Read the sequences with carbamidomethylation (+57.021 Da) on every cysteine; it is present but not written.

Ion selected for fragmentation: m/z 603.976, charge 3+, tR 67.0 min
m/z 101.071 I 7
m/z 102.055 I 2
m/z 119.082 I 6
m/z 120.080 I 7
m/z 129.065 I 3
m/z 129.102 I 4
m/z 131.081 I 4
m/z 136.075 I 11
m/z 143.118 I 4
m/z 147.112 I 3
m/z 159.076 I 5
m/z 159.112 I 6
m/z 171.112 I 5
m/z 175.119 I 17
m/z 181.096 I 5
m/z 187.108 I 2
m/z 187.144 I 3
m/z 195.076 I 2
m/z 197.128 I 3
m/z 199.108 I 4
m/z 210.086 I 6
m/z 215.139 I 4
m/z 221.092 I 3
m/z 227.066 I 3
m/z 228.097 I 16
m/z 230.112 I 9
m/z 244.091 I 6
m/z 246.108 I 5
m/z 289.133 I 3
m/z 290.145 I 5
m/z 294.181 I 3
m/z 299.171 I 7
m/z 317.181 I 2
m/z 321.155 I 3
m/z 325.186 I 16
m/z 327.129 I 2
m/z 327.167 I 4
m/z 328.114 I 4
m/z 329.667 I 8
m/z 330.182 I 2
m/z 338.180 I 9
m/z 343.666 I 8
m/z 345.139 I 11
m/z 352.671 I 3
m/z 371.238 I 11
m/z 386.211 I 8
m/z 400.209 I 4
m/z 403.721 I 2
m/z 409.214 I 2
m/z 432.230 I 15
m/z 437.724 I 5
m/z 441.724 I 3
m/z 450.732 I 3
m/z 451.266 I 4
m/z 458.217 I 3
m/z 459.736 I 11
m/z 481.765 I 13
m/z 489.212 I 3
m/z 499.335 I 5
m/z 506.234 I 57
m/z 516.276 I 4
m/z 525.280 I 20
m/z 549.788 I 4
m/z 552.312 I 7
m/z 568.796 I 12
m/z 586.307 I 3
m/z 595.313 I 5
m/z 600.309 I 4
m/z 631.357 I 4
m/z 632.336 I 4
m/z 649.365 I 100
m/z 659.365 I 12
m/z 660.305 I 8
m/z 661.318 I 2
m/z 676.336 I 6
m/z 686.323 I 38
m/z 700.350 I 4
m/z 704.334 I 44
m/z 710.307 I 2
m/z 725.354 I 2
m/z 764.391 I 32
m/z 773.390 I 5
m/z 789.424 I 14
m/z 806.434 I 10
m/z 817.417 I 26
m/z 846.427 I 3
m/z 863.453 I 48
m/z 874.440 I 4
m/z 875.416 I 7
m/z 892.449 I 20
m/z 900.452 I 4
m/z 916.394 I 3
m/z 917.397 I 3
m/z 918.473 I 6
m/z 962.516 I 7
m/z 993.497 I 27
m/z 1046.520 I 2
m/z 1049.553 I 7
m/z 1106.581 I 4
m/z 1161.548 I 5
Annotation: 175.119 (y1) | 338.180 (y2) | 451.266 (y3) | 552.312 (y4) | 649.365 (y5) | 325.186 (y5^2+) | 764.391 (y6) | 892.449 (y7) | 993.497 (y8) | 1106.581 (y9) | 506.234 (b4) | 704.334 (b6) | 352.671 (b6^2+) | 817.417 (b7) | 409.214 (b7^2+) | 918.473 (b8) | 459.736 (b8^2+) | 1046.520 (b9) | 1161.548 (b10) | 321.155 (y2-NH3) | 631.357 (y5-H2O) | 632.336 (y5-NH3) | 874.440 (y7-H2O) | 875.416 (y7-NH3) | 437.724 (y7-H2O^2+) | 595.313 (y10-H2O^2+) | 489.212 (b4-NH3) | 686.323 (b6-H2O) | 343.666 (b6-H2O^2+) | 400.209 (b7-H2O^2+) | 900.452 (b8-H2O) | 450.732 (b8-H2O^2+) | 676.336 (a6) | 789.424 (a7) | 171.112 (int PT-CO) | 181.096 (int PT-H2O) | 187.144 (int TI-CO) | 197.128 (int TI-H2O) | 199.108 (int PT) | 215.139 (int TI) | 230.112 (int TQ) | 244.091 (int QD) | 327.129 (int TQD-H2O) | 345.139 (int TQD) | 101.071 (immonium Q) | 120.080 (immonium F) | 136.075 (immonium Y)
Candidate: RSFDPTITQDPTIYR [almost certain]
Cleavages seen: 10 of 14
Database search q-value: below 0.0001
Measured neutral mass: 1808.906 Da

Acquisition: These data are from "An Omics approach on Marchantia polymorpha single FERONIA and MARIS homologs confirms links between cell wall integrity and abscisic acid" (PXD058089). Source organism: Marchantia polymorpha. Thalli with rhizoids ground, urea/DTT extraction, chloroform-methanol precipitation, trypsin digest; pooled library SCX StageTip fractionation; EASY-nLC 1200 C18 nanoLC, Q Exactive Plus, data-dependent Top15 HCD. Sample details: run type: fraction series; material: thallus with rhizoids; pooled conditions: Tak-1, Tak-2, Mpfer-1, Mpmri-1; extract: strong cation exchange fractionation; fraction: SCX fraction 8. Peptides were generated by digestion with trypsin. Instrument: Q Exactive Plus; fragmentation: HCD.